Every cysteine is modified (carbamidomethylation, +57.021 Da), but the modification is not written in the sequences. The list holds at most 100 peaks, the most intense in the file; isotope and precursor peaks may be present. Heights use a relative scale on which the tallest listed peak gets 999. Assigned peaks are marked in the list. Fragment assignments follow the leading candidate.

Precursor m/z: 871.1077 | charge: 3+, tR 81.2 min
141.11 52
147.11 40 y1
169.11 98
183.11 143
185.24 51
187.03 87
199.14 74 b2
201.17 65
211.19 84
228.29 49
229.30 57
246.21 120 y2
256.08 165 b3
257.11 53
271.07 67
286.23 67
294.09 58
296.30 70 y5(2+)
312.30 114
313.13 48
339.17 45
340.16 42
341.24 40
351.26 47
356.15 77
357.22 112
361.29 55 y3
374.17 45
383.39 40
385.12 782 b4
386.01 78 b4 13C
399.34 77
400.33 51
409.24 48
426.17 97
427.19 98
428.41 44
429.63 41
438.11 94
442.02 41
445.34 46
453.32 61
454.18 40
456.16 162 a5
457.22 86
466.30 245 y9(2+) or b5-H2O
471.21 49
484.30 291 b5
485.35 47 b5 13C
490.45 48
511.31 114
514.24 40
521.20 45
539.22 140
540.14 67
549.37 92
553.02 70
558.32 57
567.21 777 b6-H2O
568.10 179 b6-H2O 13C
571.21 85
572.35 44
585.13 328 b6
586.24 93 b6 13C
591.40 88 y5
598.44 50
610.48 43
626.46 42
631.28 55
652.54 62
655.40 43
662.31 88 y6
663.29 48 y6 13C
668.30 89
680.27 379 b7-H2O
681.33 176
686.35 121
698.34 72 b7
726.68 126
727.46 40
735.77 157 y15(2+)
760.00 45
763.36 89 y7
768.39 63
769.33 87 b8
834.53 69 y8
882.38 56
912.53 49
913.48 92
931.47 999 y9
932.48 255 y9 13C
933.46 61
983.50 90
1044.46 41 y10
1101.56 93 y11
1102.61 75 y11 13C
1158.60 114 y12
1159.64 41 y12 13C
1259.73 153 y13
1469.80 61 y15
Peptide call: TN(-17.03)GEVTLAGGATSPLTGGLPATATEDVK, likely, 70%
Precursor neutral mass: 2610.301 Da

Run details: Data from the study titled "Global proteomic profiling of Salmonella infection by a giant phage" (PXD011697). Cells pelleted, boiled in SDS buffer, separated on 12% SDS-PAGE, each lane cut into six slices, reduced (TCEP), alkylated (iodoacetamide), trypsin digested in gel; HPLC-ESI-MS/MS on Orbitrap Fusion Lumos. Sample conditions: organism: Salmonella enterica serovar Typhimurium; material: cells; medium: M9CA medium with glucose. Protease: trypsin. These spectra were measured on Orbitrap Fusion Lumos. MS2 resolution: low (0.5 m/z tolerance).